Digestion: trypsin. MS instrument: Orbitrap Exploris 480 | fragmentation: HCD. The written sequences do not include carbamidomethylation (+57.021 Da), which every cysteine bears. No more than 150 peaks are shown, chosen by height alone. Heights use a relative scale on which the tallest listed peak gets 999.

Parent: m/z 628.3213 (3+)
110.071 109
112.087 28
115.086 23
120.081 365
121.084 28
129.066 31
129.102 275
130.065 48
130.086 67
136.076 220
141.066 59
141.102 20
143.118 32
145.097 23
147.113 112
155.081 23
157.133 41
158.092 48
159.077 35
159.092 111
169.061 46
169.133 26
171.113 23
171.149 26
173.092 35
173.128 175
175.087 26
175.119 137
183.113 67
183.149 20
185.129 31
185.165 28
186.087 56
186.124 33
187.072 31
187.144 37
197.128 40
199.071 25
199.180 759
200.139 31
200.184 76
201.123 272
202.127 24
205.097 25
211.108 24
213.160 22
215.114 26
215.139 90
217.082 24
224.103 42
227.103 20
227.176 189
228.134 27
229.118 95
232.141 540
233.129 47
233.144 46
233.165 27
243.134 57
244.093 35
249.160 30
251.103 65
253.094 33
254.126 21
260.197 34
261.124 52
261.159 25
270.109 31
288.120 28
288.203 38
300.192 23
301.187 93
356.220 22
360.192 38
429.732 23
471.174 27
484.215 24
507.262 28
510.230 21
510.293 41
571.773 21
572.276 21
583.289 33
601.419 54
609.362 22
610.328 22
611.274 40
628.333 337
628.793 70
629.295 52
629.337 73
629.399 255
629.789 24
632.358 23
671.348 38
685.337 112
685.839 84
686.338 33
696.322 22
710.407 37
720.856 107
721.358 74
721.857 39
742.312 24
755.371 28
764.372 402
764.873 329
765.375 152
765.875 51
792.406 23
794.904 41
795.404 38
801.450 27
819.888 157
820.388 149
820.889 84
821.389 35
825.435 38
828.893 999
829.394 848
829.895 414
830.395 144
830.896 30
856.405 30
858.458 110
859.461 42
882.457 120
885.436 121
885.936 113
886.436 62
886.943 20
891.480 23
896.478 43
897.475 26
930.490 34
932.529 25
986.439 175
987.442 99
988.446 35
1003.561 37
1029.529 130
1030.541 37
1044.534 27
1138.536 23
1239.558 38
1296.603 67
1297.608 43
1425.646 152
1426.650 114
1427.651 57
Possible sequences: {"LIESALNRPFMTYDGR": 0.99}
Mods: none
Elemental formula: C83H131N23O25S
Monoisotopic mass: 1881.9407 Da
Mass error: +0.7 ppm
Cleavages seen: 12 of 15
Neutral mass: 1881.942 Da
Identified fragments:
imm. R-NH3 112.087
imm. F 120.081
imm. F+i 121.084
imm. Y 136.076
internal SA-H2O 141.066
internal AL-CO 157.133
y_1-NH3 158.092
internal SA 159.077
y_1 175.119
internal AL 185.129
internal ES-H2O 199.071
a_2 199.180
internal LN-CO 200.139
a_2+i 200.184
y_2-NH3 215.114
internal IE-CO 215.139
internal ES 217.082
b_2 227.176
internal LN 228.134
y_2 232.141
y_2+i 233.144
internal IE 243.134
internal ESA-H2O 270.109
internal ESA 288.120
b_3 356.220
y_4 510.230
y_9^2 571.773
y_9^2+i 572.276
b_6-H2O 609.362
y_5 611.274
y_11^2 685.337
y_11^2+i 685.839
y_11^2+2i 686.338
y_12^2 720.856
y_12^2+i 721.358
y_12^2+2i 721.857
y_6 742.312
y_13-H2O^2 755.371
y_13^2 764.372
y_13^2+i 764.873
y_13^2+2i 765.375
y_13^2+3i 765.875
y_14-H2O^2 819.888
y_14-H2O^2+i 820.388
y_14-H2O^2+2i 820.889
y_14-H2O^2+3i 821.389
y_14^2 828.893
y_14^2+i 829.394
y_14^2+2i 829.895
y_14^2+3i 830.395
y_15^2 885.436
y_15^2+i 885.936
y_15^2+2i 886.436
y_15^2+3i 886.943
y_8 986.439
y_8+i 987.442
y_8+2i 988.446
y_10-NH3 1239.558
Probable co-eluting peptide: EVFGDTVSYLK (2+, m/z 629.32): y_1 147.113, b_2 229.118, y_2 260.197, y_4 510.293, y_6 710.407, y_7 825.435, y_8 882.457, y_9 1029.529